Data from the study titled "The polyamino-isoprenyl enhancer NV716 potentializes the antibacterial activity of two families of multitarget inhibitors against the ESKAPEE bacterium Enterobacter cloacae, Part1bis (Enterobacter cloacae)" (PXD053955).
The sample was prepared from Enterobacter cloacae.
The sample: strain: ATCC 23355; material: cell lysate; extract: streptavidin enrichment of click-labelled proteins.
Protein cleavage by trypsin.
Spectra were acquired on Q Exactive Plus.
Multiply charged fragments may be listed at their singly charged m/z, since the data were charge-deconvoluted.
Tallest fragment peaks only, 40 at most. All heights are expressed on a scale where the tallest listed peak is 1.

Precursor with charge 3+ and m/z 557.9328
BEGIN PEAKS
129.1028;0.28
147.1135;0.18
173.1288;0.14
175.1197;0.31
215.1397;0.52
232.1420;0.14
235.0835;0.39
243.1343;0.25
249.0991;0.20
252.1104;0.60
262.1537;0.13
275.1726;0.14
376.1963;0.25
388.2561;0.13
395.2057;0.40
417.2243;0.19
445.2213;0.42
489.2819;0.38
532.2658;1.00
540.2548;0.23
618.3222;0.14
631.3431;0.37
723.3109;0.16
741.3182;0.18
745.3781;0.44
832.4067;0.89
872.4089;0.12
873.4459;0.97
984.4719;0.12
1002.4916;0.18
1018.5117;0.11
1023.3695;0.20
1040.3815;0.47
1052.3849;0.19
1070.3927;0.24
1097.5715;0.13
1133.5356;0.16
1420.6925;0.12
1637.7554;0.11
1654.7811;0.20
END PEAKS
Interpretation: NHSTVDSVSNVHYGR
P(correct): 99%
PTMs: none
Matched intensity: 45%
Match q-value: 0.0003
Species: Enterobacter cloacae
Order not fixed by the main ion series: N1-H2, T4-V5, N10-V11
Ions assigned: 175.1197 y1, 232.1420 y2, 235.0835 b2-NH3, 252.1104 b2, 395.2057 y3, 445.2213 y12+++, 532.2658 y4, 723.3109 b7-H2O, 741.3182 b7, 745.3781 y6, 832.4067 y7, 1018.5117 y9, 1133.5356 y10, 1420.6925 y13